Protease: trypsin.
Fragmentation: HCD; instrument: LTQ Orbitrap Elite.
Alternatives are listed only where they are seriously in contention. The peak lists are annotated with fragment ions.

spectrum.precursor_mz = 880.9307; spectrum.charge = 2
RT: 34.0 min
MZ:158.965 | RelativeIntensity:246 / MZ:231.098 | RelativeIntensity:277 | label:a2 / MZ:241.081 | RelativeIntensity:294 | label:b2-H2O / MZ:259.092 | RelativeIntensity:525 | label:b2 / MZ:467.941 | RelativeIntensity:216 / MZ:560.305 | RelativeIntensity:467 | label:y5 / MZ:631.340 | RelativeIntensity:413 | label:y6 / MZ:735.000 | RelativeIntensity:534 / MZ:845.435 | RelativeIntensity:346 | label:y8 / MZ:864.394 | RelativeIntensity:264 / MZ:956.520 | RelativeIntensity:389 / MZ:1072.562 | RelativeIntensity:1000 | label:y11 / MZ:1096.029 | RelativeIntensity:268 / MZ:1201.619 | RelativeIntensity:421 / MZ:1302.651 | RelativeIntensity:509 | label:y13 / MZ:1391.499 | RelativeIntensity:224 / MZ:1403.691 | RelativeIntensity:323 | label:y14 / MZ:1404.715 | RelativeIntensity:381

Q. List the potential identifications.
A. EEVTTEGGLDVAGQLDK
Chance of being right: 0.99
Also possible: nothing close

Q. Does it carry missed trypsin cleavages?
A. No missed sites.

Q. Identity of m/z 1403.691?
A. The peak at m/z 1403.691 is the ion y14, which here means the last 14 residues (TTEGGLDVAGQLDK), charge 1+.

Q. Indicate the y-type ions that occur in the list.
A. y5, y6, y8, y11, y13 and y14.

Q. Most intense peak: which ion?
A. m/z 1072.562 is y11: the last 11 residues (GGLDVAGQLDK), charge 1+.